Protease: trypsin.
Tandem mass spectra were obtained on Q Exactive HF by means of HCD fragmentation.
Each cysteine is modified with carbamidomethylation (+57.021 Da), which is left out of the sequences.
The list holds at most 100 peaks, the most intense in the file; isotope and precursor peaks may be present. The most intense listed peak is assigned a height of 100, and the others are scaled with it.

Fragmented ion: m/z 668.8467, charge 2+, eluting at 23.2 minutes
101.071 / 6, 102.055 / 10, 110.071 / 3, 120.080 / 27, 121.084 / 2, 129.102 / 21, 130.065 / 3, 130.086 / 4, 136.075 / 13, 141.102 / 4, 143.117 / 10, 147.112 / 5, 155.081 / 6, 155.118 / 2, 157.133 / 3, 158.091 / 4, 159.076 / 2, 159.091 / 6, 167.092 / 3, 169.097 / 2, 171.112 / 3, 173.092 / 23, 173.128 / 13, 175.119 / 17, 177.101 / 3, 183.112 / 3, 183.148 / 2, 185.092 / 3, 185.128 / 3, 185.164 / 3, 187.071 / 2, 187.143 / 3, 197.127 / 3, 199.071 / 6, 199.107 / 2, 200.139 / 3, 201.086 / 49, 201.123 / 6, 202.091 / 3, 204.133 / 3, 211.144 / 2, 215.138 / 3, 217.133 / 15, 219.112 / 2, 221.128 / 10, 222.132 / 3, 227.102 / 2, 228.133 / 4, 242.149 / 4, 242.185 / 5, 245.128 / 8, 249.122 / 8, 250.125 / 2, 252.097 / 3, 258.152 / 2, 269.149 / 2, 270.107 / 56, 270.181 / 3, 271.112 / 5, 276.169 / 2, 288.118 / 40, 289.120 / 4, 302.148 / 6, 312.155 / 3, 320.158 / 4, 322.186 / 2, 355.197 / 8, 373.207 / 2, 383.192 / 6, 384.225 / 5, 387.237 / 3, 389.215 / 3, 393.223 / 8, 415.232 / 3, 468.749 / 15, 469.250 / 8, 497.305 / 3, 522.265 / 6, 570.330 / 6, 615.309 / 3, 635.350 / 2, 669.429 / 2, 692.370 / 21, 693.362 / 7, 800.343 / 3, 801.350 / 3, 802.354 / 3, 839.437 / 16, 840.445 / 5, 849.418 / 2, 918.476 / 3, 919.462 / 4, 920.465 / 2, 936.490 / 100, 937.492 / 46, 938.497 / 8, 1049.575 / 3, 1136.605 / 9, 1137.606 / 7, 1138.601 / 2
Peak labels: 175.12: y1, 322.19: y2, 393.22: y3, 522.27: y4, 635.35: y5, 692.37: y6, 839.44: y7, 936.49: y8, 468.75: y8(2+), 1049.58: y9, 1136.61: y10, 201.09: b2, 288.12: b3, 158.09: y1-NH3, 918.48: y8-H2O, 919.46: y8-NH3, 270.11: b3-H2O, 383.19: b4-H2O, 173.09: a2, 143.12: int(GI-CO), 171.11: int(GI), 173.13: int(SL-CO), 183.11: int(SL-H2O), 183.15: int(LP-CO), 201.12: int(SL), 211.14: int(LP), 217.13: int(PF-CO), 219.11: int(AF), 245.13: int(PF), 302.15: int(PFG), 415.23: int(LPFG), 615.31: int(PFGIEA), 102.06: E immonium, 120.08: F immonium, 121.08: F immonium M+1, 202.09: b2 M+1, 271.11: b3-H2O M+1, 289.12: b3 M+1, 469.25: y8(2+) M+1, 840.45: y7 M+1, 920.47: y8-NH3 M+1, 937.49: y8 M+1, 938.50: y8 M+2, 1137.61: y10 M+1, 1138.60: y10 M+2
Proposed sequence: AESLPFGIEAFR (secure)
Elemental formula: C62H93N15O18; Explained intensity: 72%; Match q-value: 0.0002; Measured neutral mass: 1335.679 Da